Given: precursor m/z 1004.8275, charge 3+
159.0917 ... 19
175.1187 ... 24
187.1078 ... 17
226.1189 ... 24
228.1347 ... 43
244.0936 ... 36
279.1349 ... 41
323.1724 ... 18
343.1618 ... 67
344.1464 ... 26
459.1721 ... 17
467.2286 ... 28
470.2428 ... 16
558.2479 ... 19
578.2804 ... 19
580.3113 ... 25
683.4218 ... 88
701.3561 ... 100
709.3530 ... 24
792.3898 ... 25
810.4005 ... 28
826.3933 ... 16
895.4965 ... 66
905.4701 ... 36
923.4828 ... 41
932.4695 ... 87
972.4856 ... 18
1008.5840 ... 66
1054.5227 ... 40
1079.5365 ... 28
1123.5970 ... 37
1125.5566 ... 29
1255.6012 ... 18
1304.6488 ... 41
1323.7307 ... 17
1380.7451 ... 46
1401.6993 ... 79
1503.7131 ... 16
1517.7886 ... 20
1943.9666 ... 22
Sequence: DAAEQLGTAGGAIVEEVSVPMHSDGVRIFG (outside chance) / SSSQDGGIPLSQLTHNTSFLTGMYDINK at M+1 (outside chance)
Different peptides fit this precursor.
Fragment annotation, assuming the first: y13 (1401.70), y13 2+ (701.36), b23 2+ (1125.56), y26-H2O 2+ (1304.65)

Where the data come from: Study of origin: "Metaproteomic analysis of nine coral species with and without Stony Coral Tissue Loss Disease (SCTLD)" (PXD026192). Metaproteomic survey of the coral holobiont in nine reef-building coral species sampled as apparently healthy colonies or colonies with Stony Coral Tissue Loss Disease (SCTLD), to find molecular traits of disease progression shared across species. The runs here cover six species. Sample conditions: organism: Pseudodiploria clivosa; material: coral nubbin (tissue with skeleton). The digest was prepared with trypsin. The peptides were measured on Orbitrap Fusion Lumos.